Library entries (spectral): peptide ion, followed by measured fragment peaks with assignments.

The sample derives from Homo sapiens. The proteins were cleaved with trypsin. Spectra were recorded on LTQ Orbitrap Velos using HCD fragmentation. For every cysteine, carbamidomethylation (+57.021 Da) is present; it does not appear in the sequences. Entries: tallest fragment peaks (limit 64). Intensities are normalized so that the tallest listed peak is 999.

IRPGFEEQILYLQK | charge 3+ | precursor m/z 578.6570
#1 101.071 = 430 Imm-Q
#2 102.055 = 578 Imm-E
#3 107.880 = 180
#4 110.072 = 348
#5 120.081 = 775 Imm-F
#6 129.065 = 237
#7 129.102 = 352 y1-H2O
#8 130.086 = 265 y1-NH3
#9 136.075 = 443 Imm-Y
#10 160.885 = 182
#11 162.622 = 171
#12 165.775 = 202
#13 171.076 = 240
#14 202.081 = 216
#15 229.586 = 999
#16 253.165 = 579 b2-NH3
#17 257.159 = 262 y2-H2O
#18 258.144 = 272 y2-NH3
#19 270.192 = 524 b2
#20 277.154 = 350 internal-LY
#21 326.608 = 198
#22 388.254 = 302 y3
#23 514.309 = 193
#24 519.024 = 199
#25 551.317 = 449 y4
#26 572.340 = 230
#27 622.316 = 379
#28 662.968 = 219
#29 664.401 = 580 y5
#30 672.377 = 225 a6
#31 700.371 = 425 b6
#32 777.483 = 432 y6
#33 829.416 = 233 b7
#34 931.622 = 254
#35 957.478 = 412 b8
#36 958.474 = 424 b8 iso1
Est. probability: 0.99

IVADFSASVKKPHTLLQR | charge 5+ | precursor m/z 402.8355
#1 101.071 = 18 Imm-Q
#2 103.054 = 44
#3 110.071 = 34 Imm-H
#4 115.050 = 24
#5 120.081 = 999 Imm-F
#6 124.520 = 19
#7 129.102 = 448
#8 130.086 = 30
#9 131.081 = 187 internal-SA-CO
#10 132.081 = 30
#11 136.075 = 115
#12 141.065 = 22 internal-SA-H2O
#13 143.118 = 69 internal-VA-CO
#14 147.112 = 60
#15 159.076 = 121 internal-SA
#16 159.112 = 96
#17 161.973 = 19
#18 171.113 = 24 internal-VA
#19 173.129 = 18
#20 175.118 = 107 y1
#21 185.164 = 309 a2
#22 187.071 = 23 internal-AD
#23 187.086 = 21
#24 187.143 = 41 internal-TL-CO
#25 192.509 = 19
#26 213.159 = 232 b2
#27 215.138 = 27 internal-TL
#28 226.119 = 17
#29 228.097 = 33 internal-SAS-H2O
#30 228.170 = 27 internal-VK
#31 230.456 = 62
#32 235.107 = 42 internal-FS
#33 235.118 = 64 internal-PH
#34 246.108 = 28 internal-SAS
#35 246.123 = 58
#36 255.452 = 17
#37 257.197 = 48 internal-KK
#38 263.102 = 30 internal-DF
#39 274.118 = 25
#40 284.195 = 34 b3
#41 286.138 = 52 internal-VAD
#42 288.134 = 18
#43 299.055 = 17
#44 303.176 = 75 y2
#45 319.582 = 18
#46 332.122 = 22
#47 353.180 = 18
#48 363.213 = 27 internal-KPH
#49 399.222 = 73 b4
#50 416.261 = 64 y3
#51 435.268 = 24
#52 499.285 = 24
#53 517.784 = 18
#54 529.342 = 60 y4
#55 531.313 = 82
#56 548.355 = 35
#57 590.372 = 20
#58 630.391 = 122 y5
#59 767.448 = 30 y6
#60 846.500 = 25
#61 864.502 = 182 y7
#62 992.599 = 28 y8
#63 1105.270 = 17
#64 1297.185 = 18
Est. probability: 0.99

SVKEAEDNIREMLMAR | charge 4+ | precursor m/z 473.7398
#1 101.071 = 71
#2 102.055 = 214 Imm-E
#3 104.053 = 317 Imm-M
#4 110.071 = 127
#5 114.091 = 77
#6 120.081 = 235
#7 129.102 = 773
#8 130.065 = 101
#9 132.080 = 97
#10 136.075 = 710
#11 143.118 = 472
#12 157.060 = 103
#13 157.133 = 157
#14 158.092 = 94 y1-NH3
#15 159.112 = 999 a2
#16 171.112 = 201
#17 175.118 = 527 y1
#18 183.112 = 74
#19 185.128 = 72
#20 185.165 = 98
#21 187.107 = 229 b2
#22 195.112 = 60
#23 200.139 = 167
#24 201.123 = 128
#25 207.112 = 304
#26 215.138 = 159
#27 229.117 = 80
#28 229.129 = 73 y2-NH3
#29 235.107 = 64
#30 240.134 = 65
#31 243.133 = 179
#32 246.155 = 308 y2
#33 251.150 = 77
#34 270.123 = 184
#35 286.138 = 130
#36 288.133 = 72
#37 348.201 = 94
#38 377.195 = 559 y3
#39 444.244 = 102 b4
#40 453.733 = 70 y7++
#41 458.222 = 69 internal-KEAE
#42 461.285 = 107
#43 476.259 = 93
#44 490.278 = 206 y4
#45 510.276 = 71 y8++
#46 515.280 = 116 b5
#47 519.286 = 101
#48 563.327 = 275
#49 567.298 = 83 y9++
#50 567.797 = 105 y9++ iso1
#51 571.790 = 97 b10++
#52 624.810 = 156 y10++
#53 627.379 = 365
#54 629.305 = 97
#55 636.313 = 78 b11++
#56 648.328 = 173
#57 662.393 = 87
#58 726.448 = 105
#59 761.412 = 175
#60 777.423 = 508
#61 780.860 = 70 y13-NH3++
#62 789.371 = 84 y13++
#63 839.531 = 123
#64 862.455 = 88
Est. probability: 0.99

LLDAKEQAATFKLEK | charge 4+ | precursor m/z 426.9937
#1 101.071 = 56 Imm-Q
#2 102.055 = 75 Imm-E
#3 109.442 = 36
#4 110.071 = 115
#5 120.081 = 231 Imm-F
#6 127.232 = 29
#7 129.065 = 69
#8 129.102 = 999 y1-H2O
#9 130.065 = 42
#10 130.086 = 117 y1-NH3
#11 136.075 = 58
#12 143.727 = 31
#13 147.112 = 131 y1
#14 159.076 = 80
#15 159.091 = 42
#16 169.133 = 61
#17 173.092 = 247
#18 173.128 = 70
#19 173.957 = 34
#20 185.164 = 68
#21 186.123 = 61
#22 199.180 = 205 a2
#23 200.139 = 40
#24 201.123 = 35
#25 201.339 = 33
#26 203.127 = 227
#27 215.138 = 50
#28 217.528 = 29
#29 227.174 = 33 b2
#30 229.117 = 56
#31 229.597 = 175
#32 240.134 = 35
#33 258.144 = 57 y2-H2O
#34 270.144 = 88
#35 276.155 = 41 y2
#36 277.118 = 49
#37 304.281 = 63
#38 315.164 = 36 internal-DAK
#39 371.228 = 44 y3-H2O
#40 379.154 = 37
#41 389.237 = 67 y3
#42 397.162 = 36
#43 406.047 = 32
#44 517.335 = 67 y4
#45 545.337 = 64
#46 566.217 = 49
#47 572.267 = 40
#48 624.155 = 36
#49 640.436 = 40
#50 663.269 = 59
#51 664.402 = 59 y5
#52 673.434 = 106
#53 753.252 = 36
#54 765.447 = 110 y6
#55 772.507 = 41
#56 907.518 = 39 y8
#57 1341.904 = 33
Est. probability: 0.99